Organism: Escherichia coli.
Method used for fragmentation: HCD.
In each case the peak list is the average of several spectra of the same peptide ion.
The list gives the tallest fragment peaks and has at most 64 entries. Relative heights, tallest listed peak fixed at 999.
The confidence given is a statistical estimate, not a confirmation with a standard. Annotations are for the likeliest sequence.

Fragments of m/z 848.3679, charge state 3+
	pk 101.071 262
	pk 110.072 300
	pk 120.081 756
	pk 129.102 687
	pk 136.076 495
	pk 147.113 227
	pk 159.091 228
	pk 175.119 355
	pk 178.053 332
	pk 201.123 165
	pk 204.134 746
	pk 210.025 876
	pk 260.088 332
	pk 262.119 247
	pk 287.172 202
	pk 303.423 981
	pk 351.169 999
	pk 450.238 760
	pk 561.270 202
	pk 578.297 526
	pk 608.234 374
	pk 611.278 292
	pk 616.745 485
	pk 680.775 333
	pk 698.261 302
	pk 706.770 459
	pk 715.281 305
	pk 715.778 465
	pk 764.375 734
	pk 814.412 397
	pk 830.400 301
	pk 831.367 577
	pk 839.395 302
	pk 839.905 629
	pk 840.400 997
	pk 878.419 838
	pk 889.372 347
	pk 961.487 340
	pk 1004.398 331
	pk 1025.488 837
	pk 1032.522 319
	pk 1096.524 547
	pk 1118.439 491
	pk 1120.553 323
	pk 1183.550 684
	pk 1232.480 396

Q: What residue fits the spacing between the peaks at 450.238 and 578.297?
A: Delta = 128.059; match: glutamine (Q) (residue mass 128.059).

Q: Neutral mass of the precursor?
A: A neutral mass of 2542.082 Da follows from (m/z − 1.00728) × 3.

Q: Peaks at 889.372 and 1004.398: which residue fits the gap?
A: Observed 115.026, residue mass 115.027, matched to aspartate (D).

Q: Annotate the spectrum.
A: 147.113 -> y1 | 204.134 -> y2 | 351.169 -> y3 | 450.238 -> y4 | 578.297 -> y5 | 764.375 -> y6 | 878.419 -> y7 | 1025.488 -> y8 | 1096.524 -> y9 | 1183.550 -> y10 | 260.088 -> b3 | 611.278 -> b6 | 889.372 -> b8 | 1004.398 -> b9 | 1118.439 -> b10 | 1232.480 -> b11 | 616.745 -> b11^2 | 680.775 -> b12^2 | 129.102 -> y1-18 | 287.172 -> y3-64 | 561.270 -> y5-17 | 814.412 -> y7-64 | 961.487 -> y8-64 | 1032.522 -> y9-64 | 608.234 -> b11-17^2 | 715.281 -> b13-18^2 | 715.778 -> b13-17^2 | 201.123 -> int. SI | 262.119 -> int. FN | 101.071 -> immonium Q | 110.072 -> immonium H | 120.081 -> immonium F | 136.076 -> immonium Y | 159.091 -> immonium W

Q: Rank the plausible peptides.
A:
1) DGSITHYDDNNQSAFNWQVM(+15.99)GK - confident

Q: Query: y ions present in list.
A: y1, y2, y3, y4, y5, y6, y7, y8, y9 and y10.

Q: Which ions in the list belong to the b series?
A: b3, b6, b8, b9, b10, b11 and b12.